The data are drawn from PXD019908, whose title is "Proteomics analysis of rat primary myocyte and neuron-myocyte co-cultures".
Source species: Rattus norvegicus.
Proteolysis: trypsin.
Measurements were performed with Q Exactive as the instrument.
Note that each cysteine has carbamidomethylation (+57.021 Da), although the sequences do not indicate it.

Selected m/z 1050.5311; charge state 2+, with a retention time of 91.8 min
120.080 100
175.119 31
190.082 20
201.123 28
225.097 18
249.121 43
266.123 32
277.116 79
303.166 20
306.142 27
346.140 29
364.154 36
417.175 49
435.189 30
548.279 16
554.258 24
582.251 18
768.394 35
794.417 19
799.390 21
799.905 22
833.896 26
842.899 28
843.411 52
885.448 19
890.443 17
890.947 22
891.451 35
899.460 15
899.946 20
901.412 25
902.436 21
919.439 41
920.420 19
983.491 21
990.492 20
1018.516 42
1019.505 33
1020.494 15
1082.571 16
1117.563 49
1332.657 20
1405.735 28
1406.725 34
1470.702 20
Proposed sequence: FESAFLSHVVSQHQSLLGN
Probability: 0.99
Lower-ranked matches: none close
Monoisotopic mass: 2099.0436 Da | Share of listed intensity explained: 73% | Bonds covered: 13 of 18 | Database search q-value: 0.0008 | Measured neutral mass: 2099.048 Da | Residues the ladder does not order: F1-E2, S7-H8, S11-Q12, H13-Q14, G18-N19
Explained peaks: 190.082 [y2], 303.166 [y3], 768.394 [y7], 983.491 [y9], 1082.571 [y10], 1405.735 [y13], 277.116 [b2], 364.154 [b3], 435.189 [b4], 582.251 [b5], 919.439 [b8], 1018.516 [b9], 1117.563 [b10], 1332.657 [b12], 799.390 [b14++], 842.899 [b15++], 899.460 [b16++], 346.140 [b3-H2O], 417.175 [b4-H2O], 901.412 [b8-H2O], 833.896 [b15-H2O++], 890.443 [b16-H2O++], 890.947 [b16-NH3++], 249.121 [a2], 554.258 [a5], 201.123 [LS internal], 225.097 [SH internal], 266.123 [QH internal], 120.080 [Imm-F], 891.451 [b16-NH3++ M+1]